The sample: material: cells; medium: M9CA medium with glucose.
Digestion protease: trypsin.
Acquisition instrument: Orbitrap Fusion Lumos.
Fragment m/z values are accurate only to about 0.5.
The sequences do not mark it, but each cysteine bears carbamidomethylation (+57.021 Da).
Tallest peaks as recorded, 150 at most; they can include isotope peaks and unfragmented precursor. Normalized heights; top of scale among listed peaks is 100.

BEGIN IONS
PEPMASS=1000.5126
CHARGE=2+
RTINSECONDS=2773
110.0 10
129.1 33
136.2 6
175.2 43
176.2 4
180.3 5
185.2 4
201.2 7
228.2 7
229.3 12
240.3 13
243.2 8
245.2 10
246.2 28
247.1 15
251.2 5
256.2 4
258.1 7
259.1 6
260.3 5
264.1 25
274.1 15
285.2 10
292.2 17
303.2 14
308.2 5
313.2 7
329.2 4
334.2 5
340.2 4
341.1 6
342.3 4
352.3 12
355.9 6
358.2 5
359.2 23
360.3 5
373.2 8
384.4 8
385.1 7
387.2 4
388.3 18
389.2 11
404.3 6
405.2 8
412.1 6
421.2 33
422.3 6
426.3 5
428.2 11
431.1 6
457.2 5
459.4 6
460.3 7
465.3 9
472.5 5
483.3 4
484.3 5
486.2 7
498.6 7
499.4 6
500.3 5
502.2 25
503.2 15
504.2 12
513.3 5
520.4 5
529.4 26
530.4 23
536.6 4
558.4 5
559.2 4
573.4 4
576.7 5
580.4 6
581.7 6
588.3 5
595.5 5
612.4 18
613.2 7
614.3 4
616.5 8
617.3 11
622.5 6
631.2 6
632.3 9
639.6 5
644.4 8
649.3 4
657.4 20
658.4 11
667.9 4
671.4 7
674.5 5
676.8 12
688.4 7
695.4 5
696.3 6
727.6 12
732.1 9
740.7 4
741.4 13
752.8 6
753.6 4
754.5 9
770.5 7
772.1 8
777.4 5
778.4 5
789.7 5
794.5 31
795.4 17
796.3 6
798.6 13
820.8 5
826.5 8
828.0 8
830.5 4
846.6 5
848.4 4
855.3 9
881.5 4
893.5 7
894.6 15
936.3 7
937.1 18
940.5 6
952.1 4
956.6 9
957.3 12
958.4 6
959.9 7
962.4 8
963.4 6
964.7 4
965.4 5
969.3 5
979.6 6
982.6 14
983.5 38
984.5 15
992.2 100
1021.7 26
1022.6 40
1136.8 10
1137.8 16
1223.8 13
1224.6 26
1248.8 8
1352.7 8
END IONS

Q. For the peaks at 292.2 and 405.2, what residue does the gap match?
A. Observed 113.0, residue mass 113.1, matched to leucine or isoleucine (L/I).

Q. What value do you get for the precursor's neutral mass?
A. Taking the proton mass 1.00728 off the m/z and then multiplying by 2 gives 1999.011 Da.

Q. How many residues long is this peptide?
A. Number of residues: 18.

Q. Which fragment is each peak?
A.
* 175.2 = y1
* 246.2 = y2
* 359.2 = y3
* 529.4 = y5
* 657.4 = y6
* 794.5 = y7
* 893.5 = y8
* 1021.7 = y10
* 1136.8 = y11
* 1223.8 = y12
* 612.4 = y12++
* 798.6 = y15++
* 292.2 = b2
* 405.2 = b3
* 520.4 = b4
* 649.3 = b5
* 777.4 = b6
* 979.6 = b8
* 228.2 = y2-H2O
* 229.3 = y2-NH3
* 274.1 = b2-H2O
* 387.2 = b3-H2O
* 388.3 = b3-NH3
* 502.2 = b4-H2O
* 631.2 = b5-H2O
* 632.3 = b5-NH3
* 962.4 = b8-NH3
* 264.1 = a2
* 110.0 = imm. H
* 136.2 = imm. Y
* 360.3 = y3 M+1
* 658.4 = y6 M+1
* 795.4 = y7 M+1
* 963.4 = b8-NH3 M+1

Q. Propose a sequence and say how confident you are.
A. QYLDEKSDGAVHQGIIAR, probability 99%

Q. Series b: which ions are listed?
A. b2, b3, b4, b5, b6 and b8.

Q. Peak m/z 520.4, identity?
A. That's b4 at m/z 520.4, in other words the first 4 residues (QYLD), charge 1+.

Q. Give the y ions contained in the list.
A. y1, y2, y3, y5, y6, y7, y8, y10, y11, y12 and y15.

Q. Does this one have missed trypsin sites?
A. Cleavage was missed after K6, for a total of 1.